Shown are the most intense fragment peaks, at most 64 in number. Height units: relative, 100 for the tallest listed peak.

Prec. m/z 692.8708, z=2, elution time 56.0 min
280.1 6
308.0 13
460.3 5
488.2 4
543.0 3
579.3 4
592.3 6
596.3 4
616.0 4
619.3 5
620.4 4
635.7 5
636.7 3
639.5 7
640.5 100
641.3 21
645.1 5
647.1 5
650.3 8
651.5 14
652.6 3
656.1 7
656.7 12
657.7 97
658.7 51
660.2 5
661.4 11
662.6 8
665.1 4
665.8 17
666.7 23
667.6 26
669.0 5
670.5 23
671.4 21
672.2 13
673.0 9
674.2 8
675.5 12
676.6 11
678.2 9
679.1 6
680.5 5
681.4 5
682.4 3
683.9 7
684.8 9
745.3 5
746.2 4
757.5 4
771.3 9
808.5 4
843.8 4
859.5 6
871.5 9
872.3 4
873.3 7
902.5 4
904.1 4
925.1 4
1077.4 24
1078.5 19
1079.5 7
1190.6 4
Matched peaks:
m/z 488.2: y4
m/z 745.3: y7
m/z 1077.4: y10
m/z 1190.6: y11
m/z 308.0: b2
m/z 640.5: b5
m/z 280.1: a2
m/z 683.9: precursor-H2O++
m/z 684.8: precursor-NH3++
m/z 641.3: b5 M+1
m/z 1078.5: y10 M+1
Possible identities:
1) (cam)-HLGFQSAVEALR | 0.75
2) H(cam)LGFQSAVEALR | 0.15

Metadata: The sample: material: liver. Enzymatic digestion was performed using trypsin. Which fragmentation method? CID. Low-resolution MS/MS; allow 0.5 m/z on fragment masses.